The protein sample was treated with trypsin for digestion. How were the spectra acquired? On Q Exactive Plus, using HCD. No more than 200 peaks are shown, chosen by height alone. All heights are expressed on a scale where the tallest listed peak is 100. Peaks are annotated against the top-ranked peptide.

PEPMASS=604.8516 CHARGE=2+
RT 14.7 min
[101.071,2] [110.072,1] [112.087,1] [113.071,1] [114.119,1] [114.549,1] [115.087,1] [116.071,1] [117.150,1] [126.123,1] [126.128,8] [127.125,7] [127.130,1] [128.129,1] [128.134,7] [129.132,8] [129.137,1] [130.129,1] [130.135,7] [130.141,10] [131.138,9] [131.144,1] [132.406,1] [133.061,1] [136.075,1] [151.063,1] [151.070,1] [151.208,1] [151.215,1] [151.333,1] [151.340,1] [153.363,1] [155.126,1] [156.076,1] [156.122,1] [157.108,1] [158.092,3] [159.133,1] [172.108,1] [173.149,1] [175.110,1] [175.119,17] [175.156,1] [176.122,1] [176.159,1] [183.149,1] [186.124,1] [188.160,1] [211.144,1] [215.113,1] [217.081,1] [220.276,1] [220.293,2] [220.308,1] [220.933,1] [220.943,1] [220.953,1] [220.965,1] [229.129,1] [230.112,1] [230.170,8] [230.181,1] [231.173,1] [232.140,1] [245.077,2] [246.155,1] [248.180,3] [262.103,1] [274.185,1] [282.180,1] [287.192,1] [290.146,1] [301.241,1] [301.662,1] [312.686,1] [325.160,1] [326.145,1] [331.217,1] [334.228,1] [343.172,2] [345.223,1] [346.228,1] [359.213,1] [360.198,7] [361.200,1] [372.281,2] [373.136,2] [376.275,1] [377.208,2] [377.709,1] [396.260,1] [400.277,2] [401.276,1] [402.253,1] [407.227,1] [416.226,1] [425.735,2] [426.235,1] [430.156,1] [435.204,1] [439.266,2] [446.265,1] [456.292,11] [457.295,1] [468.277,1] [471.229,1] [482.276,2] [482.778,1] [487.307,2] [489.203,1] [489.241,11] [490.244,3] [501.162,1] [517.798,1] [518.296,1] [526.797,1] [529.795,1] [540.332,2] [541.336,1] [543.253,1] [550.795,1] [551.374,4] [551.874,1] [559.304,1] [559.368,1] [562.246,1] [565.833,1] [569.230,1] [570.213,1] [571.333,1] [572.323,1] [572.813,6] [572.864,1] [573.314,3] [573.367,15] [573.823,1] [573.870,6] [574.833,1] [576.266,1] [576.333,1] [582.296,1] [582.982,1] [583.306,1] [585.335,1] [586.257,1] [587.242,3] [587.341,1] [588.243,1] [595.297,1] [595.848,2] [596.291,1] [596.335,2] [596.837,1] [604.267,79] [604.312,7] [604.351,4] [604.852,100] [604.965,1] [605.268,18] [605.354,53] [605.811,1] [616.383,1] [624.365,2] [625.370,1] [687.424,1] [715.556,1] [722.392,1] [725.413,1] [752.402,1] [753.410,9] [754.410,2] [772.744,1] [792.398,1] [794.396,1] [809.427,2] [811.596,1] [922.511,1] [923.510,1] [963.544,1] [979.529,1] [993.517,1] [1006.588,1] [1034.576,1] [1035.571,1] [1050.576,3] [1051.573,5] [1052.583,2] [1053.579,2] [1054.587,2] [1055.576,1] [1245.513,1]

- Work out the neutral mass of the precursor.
  It comes to 1207.689 Da, via (m/z − 1.00728) × 2.

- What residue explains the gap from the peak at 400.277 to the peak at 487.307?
  The spacing of 87.030 matches serine (S), whose residue mass is 87.032.

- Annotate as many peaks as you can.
  110.07 → immonium H
112.09 → immonium R-NH3
126.12 → reporter
126.13 → reporter
127.13 → reporter
127.13 → reporter
128.13 → reporter
128.13 → reporter
129.13 → reporter
129.14 → reporter
130.13 → reporter
130.14 → reporter
130.14 → reporter
131.14 → reporter
131.14 → reporter
157.11 → y1-H2O
158.09 → y1-NH3
175.12 → y1
176.12 → y1 M+1
229.13 → y2-NH3
230.17 → cleaved tag
231.17 → cleaved tag M+1
246.16 → y2
282.18 → internal PLA
287.19 → b1
312.69 → b4++
372.28 → a2
377.21 → b5++
377.71 → b5++ M+1
400.28 → b2
401.28 → b2 M+1
425.74 → b6++
426.24 → b6++ M+1
439.27 → y4-NH3
456.29 → y4
457.30 → y4 M+1
482.28 → b7++
482.78 → b7++ M+1
487.31 → b3
517.80 → b8++
518.30 → b8++ M+1
585.34 → y5
595.85 → precursor-H2O++
596.34 → precursor-NH3++
596.84 → precursor-NH3++ M+1
604.85 → precursor++
605.35 → precursor++ M+1
624.37 → b4
625.37 → b4 M+1
722.39 → y6
725.41 → a5
753.41 → b5
754.41 → b5 M+1
792.40 → y7-NH3
809.43 → y7
922.51 → y8
963.54 → b7
1006.59 → a8
1034.58 → b8
1035.57 → b8 M+1

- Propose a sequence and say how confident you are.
  * [TMT6plex]-GLSHEPLAR: 0.99

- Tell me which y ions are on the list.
  y1, y2, y4, y5, y6, y7 and y8.

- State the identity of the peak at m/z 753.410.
  You are looking at b5 at m/z 753.410, which corresponds to the first 5 residues (GLSHE), charge 1+.

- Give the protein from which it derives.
  Flavocytochrome c (E8L03_01555, A0ABX6NBZ4), residues 95 to 103; it is shared, with other genes numbering 1.

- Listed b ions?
  b1, b2, b3, b4, b5, b6, b7 and b8.